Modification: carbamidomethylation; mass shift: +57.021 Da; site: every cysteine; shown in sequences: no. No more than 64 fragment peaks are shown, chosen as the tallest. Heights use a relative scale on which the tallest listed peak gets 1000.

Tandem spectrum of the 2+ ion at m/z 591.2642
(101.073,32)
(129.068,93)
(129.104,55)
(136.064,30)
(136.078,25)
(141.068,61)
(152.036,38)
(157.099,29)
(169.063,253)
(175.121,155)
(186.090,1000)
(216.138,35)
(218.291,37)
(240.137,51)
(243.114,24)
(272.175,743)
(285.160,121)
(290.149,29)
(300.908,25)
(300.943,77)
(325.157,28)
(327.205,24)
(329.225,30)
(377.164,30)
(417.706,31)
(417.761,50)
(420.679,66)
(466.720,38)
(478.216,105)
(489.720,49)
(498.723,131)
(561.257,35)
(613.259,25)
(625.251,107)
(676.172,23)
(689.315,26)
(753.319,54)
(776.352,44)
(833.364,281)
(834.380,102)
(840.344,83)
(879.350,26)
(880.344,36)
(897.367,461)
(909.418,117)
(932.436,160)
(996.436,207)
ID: GQVGSQM(+15.99)GMDR
Estimated probability: 0.98
Mods: oxidation on M7; Mass error: +14.7 ppm; Matched intensity: 67%; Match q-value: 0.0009; Source protein: Uridylate kinase (pyrH, A0AAW9JWX0); Protein positions: 60-70; Species: Carnobacterium maltaromaticum
Peak assignments: y1 (175.121); y2 (290.149); y4 (478.216); y5 (625.251); y6 (753.319); y6++ (377.164); y7 (840.344); y7++ (420.679); y8 (897.367); y9 (996.436); y9++ (498.723); b2 (186.090); b3 (285.160); y6-CH4SO (689.315); y8-CH4SO (833.364); y8-H2O (879.350); y8-NH3 (880.344); y9-CH4SO (932.436); y9-CH4SO++ (466.720); y9-H2O++ (489.720); b2-NH3 (169.063); b4-NH3 (325.157); int(VG-CO) (129.104); int(VG) (157.099); imm. Q (101.073)

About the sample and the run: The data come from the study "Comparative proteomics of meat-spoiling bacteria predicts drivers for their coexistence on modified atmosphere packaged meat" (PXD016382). Sample conditions: material: bacterial cells; medium: meat simulation medium; time: exponential growth phase. Proteins were cut into peptides with trypsin. The spectra come from Q Exactive HF-X, and fragmentation was by HCD.